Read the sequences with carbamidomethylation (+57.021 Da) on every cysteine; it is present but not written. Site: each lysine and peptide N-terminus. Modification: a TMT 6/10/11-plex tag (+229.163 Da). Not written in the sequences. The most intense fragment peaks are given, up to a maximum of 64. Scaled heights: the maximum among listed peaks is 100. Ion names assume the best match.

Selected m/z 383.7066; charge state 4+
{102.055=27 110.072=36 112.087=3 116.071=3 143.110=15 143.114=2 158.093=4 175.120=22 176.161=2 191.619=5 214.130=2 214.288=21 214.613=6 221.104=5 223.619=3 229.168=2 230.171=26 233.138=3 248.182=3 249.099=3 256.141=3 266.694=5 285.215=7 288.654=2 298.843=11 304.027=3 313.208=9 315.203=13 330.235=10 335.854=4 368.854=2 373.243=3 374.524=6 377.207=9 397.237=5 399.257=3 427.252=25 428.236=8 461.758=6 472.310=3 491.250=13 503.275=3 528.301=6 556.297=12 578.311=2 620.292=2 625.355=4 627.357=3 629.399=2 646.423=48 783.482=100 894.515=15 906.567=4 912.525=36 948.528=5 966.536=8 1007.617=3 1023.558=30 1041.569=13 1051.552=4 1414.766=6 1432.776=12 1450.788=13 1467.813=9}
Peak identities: 175.120 = y1, 266.694 = y2++, 646.423 = y3, 783.482 = y4, 912.525 = y5, 1041.569 = y6, 578.311 = y7++, 377.207 = b1, 491.250 = b2, 620.292 = b3, 158.093 = y1-NH3, 629.399 = y3-NH3, 315.203 = y3-NH3++, 894.515 = y5-H2O, 1023.558 = y6-H2O, 427.252 = b2-CH4SO, 556.297 = b3-CH4SO, 472.310 = internal NK, 102.055 = E immonium, 110.072 = H immonium, 112.087 = R-NH3 immonium, 230.171 = cleaved tag
Plausible peptides:
1. M(ox)NEEHNKR, 99%
Modified residues: oxidation on M1 | Chemical formula: C57[13C]8H108N18[15N]2O20S | Precursor error: -0.4 ppm | Cleavages seen: 7 of 7 | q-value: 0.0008 | Measured neutral mass: 1530.797 Da

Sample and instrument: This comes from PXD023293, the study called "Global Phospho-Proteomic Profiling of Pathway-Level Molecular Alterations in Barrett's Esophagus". Sample origin: Homo sapiens. Recorded for this sample: material: esophageal biopsy; multiplexed: Barrett's esophagus, paired adjacent normal and non-Barrett's control biopsies. Cleavage enzyme: trypsin. Instrument for these spectra: Q Exactive HF-X. The software merged each recognised isotope cluster into one peak at charge 1.